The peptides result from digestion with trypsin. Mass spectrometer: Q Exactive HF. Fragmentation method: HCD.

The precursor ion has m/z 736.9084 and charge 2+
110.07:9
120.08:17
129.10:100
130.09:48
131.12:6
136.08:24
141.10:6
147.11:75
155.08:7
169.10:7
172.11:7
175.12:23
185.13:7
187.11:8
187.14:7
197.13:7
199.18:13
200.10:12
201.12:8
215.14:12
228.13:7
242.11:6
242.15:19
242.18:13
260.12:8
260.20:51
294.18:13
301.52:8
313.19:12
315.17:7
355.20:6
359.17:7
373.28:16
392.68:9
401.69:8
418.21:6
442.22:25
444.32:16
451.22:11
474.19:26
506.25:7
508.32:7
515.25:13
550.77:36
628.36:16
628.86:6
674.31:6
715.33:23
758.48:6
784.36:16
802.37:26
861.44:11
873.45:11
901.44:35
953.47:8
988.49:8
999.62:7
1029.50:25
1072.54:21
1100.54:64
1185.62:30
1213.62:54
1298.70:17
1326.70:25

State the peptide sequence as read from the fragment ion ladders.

The 2+ precursor ion, m/z 736.9084, has neutral mass 1471.802 Da.

The y-ion series, read from the C-terminus, with a start of 19.018 (water plus a proton):
y1 147.11: +128.09 = K
y2 260.20: +113.09 = L/I
y3 373.28: +113.08 = L/I
y4 444.32: +71.04 = A
y ion 758.48: +314.16 = a gap that fits K + W (order open)
y ion 999.62: +241.14 = a gap that fits L/I + Q (order open)
Remainder from the last y ion to MH+: 473.19 = an unassigned stretch

b series, N-terminal end first, starting from the mass of a proton (1.007):
b ion 359.17: +358.16 = an unassigned stretch
b ion 474.19: +115.02 = D
b ion 715.33: +241.14 = a gap that fits L/I + Q (order open)
b ion 802.37: +87.04 = S
b ion 901.44: +99.07 = V
b ion 1029.50: +128.06 = Q
b ion 1100.54: +71.04 = A
b ion 1213.62: +113.08 = L/I
b ion 1326.70: +113.08 = L/I
Step from the final b ion to the whole peptide (MH+ - H2O): 128.10 = K

So far the sequence reads (358.16 Da)D(241.14 Da)SVQALLK, with masses in place of the unread parts. Leu and Ile weigh the same, so both are written L.

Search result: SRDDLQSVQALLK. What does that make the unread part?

358.16 = SRD (calculated 358.160)
241.14 = LQ (calculated 241.143)
The peptide's calculated mass is 1471.799 Da.

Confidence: 0.99
Ions assigned:
129.10,y1-H2O
130.09,y1-NH3
147.11,y1
169.10,SV-H2O internal
172.11,QA-CO internal
185.13,AL internal
187.11,SV internal
200.10,QA internal
228.13,VQ internal
242.15,LQ internal
242.18,y2-H2O
260.20,y2
313.19,QAL internal
315.17,QSV internal
359.17,b3
373.28,y3
392.68,b7-H2O++
401.69,b7++
442.22,b8-H2O++
444.32,y4
451.22,b8++
474.19,b4
506.25,b9-H2O++
515.25,b9++
550.77,b10++
715.33,b6
758.48,y7
784.36,b7-H2O
802.37,b7
873.45,a8
901.44,b8
999.62,y9
1029.50,b9
1072.54,a10
1100.54,b10
1185.62,a11
1213.62,b11
1298.70,a12
1326.70,b12